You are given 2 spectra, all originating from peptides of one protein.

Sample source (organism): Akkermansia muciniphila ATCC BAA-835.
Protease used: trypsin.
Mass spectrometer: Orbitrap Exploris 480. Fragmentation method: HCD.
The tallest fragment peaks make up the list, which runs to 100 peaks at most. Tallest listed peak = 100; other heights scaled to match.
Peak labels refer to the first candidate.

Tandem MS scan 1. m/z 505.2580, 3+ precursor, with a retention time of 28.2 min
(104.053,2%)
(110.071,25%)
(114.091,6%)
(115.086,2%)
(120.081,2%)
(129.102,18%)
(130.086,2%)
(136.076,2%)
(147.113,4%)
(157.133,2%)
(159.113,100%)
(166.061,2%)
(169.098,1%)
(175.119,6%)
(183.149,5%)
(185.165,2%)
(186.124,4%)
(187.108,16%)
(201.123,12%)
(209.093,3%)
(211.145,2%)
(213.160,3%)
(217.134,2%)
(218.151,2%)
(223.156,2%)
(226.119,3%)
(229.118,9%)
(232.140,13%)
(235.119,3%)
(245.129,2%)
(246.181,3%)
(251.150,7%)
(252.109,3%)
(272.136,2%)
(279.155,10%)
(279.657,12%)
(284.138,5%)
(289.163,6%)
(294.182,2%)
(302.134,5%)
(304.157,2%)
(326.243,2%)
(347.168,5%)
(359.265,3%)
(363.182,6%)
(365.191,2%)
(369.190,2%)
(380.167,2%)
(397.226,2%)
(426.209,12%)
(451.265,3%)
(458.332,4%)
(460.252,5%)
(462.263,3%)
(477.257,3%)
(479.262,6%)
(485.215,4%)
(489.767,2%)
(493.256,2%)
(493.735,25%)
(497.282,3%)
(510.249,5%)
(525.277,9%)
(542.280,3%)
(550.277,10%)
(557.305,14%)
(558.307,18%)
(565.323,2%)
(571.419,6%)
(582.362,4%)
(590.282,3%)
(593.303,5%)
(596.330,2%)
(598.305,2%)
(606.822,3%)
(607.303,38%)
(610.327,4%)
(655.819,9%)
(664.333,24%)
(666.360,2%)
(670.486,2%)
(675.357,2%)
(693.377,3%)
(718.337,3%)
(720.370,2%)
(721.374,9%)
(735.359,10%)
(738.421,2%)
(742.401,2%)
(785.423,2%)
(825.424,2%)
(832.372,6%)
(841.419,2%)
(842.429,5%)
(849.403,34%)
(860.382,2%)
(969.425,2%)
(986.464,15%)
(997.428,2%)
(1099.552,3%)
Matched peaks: y1 +R = 175.119 | y2 +G = 232.140 | y3 +M = 363.182 | y4 +F = 510.249 | y5 +P = 607.303 | y5++ = 304.157 | y6 +Q = 735.359 | y7 +N = 849.403 | y8 +H = 986.464 | y8++ = 493.735 | y9 +L = 1099.552 | y9++ = 550.277 | y10++ +I = 606.822 | y11++ +D = 664.333 | b2 +SV = 187.108 | b3 +D = 302.134 | y6-NH3 = 718.337 | y7-NH3 = 832.372 | y10-NH3++ = 598.305 | y11-NH3++ = 655.819 | b2-H2O = 169.098 | a2 = 159.113 | int(DI-CO) = 201.123 | int(PF-CO) = 217.134 | int(LH-CO) = 223.156 | int(QP) = 226.119 | int(DI) = 229.118 | int(PF) = 245.129 | int(LH) = 251.150 | int(HN) = 252.109 | int(LHN) = 365.191 | int(HNQ) = 380.167 | int(DILH) = 479.262 | Imm-M = 104.053 | Imm-H = 110.071 | Imm-F = 120.081
Best match: SVDILHNQPFMGR
How sure: confident
Also possible: none
Probable co-eluting peptide: GKPWISDGIPIDGR, 3+, precursor 504.27. Ions: b2 = 186.124 | y3 = 347.168 | y4 = 460.252 | y5 = 557.305 | b8 = 841.419

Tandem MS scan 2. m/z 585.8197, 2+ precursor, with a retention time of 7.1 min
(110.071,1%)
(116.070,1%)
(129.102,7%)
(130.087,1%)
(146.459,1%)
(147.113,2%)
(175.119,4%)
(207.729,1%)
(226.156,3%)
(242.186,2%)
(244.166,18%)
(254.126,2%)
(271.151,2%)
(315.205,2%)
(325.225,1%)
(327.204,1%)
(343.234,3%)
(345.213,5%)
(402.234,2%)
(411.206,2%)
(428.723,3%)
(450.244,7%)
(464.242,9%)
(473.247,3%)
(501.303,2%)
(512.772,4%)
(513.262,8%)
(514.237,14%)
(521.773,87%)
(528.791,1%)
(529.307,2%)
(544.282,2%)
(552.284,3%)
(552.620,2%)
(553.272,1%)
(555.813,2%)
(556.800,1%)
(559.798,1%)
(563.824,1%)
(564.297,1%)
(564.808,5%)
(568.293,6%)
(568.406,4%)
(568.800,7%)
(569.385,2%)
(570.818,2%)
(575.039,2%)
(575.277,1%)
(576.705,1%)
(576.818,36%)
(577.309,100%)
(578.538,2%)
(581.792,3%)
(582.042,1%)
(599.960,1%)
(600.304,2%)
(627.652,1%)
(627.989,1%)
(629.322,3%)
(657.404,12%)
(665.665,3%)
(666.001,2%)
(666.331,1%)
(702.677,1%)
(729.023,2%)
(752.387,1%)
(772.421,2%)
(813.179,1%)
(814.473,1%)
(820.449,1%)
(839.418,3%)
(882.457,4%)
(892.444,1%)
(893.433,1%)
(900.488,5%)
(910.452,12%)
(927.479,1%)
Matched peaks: y1 +K = 147.113 | y2 +P = 244.166 | y3 +A = 315.205 | y4 +S = 402.234 | y5 +V = 501.303 | y6 +R = 657.404 | y8 +QD = 900.488 | b2 +NR = 271.151 | b4 +QD = 514.237 | b7++ +RVS = 428.723 | b8 +A = 927.479 | b8++ = 464.242 | b9++ +P = 512.772 | y1-H2O = 129.102 | y1-NH3 = 130.087 | y2-H2O = 226.156 | b2-NH3 = 254.126 | b6-NH3 = 752.387 | b7-NH3 = 839.418 | b8-NH3 = 910.452 | parent-H2O++ = 576.818 | parent-NH3++ = 577.309
Best match: NRQDRVSAPK
How sure: confident
Also possible: none

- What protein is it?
  RNP-1 like RNA-binding protein (Amuc_0967, B2UQR4).

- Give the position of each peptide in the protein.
  NRQDRVSAPK (84-93), SVDILHNQPFMGR (156-168).

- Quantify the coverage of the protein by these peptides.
  The peptides include 23 of the 221 residues of the protein (10%).